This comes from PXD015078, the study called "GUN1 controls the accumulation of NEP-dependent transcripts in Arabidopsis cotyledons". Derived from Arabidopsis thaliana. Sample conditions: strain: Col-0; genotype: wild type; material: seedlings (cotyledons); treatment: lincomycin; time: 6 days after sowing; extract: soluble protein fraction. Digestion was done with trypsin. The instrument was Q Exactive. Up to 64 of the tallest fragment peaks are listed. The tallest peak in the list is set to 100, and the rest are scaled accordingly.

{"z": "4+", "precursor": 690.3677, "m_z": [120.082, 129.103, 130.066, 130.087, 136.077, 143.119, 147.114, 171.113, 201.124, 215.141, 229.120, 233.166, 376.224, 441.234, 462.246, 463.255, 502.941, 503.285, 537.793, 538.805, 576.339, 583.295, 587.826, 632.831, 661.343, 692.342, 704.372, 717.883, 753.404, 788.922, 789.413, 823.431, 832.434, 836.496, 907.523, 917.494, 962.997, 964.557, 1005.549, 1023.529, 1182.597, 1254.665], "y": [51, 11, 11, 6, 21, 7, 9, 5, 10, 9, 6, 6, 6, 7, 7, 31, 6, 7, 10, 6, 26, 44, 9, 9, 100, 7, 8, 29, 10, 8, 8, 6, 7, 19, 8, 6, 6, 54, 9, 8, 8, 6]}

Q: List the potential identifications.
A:
  HIRPDVSTVC(cam)VGLAASMGAFLLSAGTK (confidence 0.99)

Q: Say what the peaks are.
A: 661.343 -> b_12++, 964.557 -> y_10, 120.082 -> imm. F, 583.295 -> b_10++, 463.255 -> y_5, 717.883 -> b_13++, 576.339 -> y_6, 836.496 -> y_8, 129.103 -> y_1-H2O, 753.404 -> b_14++, 201.124 -> internal TV, 632.831 -> b_11++, 1005.549 -> b_9, 147.114 -> y_1, 788.922 -> b_15++, 907.523 -> y_9, 441.234 -> b_12+++, 503.285 -> b_9++, 143.119 -> internal GL-CO, 832.434 -> b_16++, 1254.665 -> y_25++, 823.431 -> b_16-H2O++, 376.224 -> y_4, 130.087 -> y_1-NH3, 171.113 -> internal GL

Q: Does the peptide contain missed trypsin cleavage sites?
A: None present.

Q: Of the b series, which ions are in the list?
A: b9, b10, b11, b12, b13, b14, b15 and b16.

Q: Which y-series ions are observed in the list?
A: y1, y4, y5, y6, y8, y9, y10 and y25.

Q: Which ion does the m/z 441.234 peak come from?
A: Ion: b_12+++. m/z: 441.234. Corresponds to the first 12 residues (HIRPDVSTVCVG), charge 3+.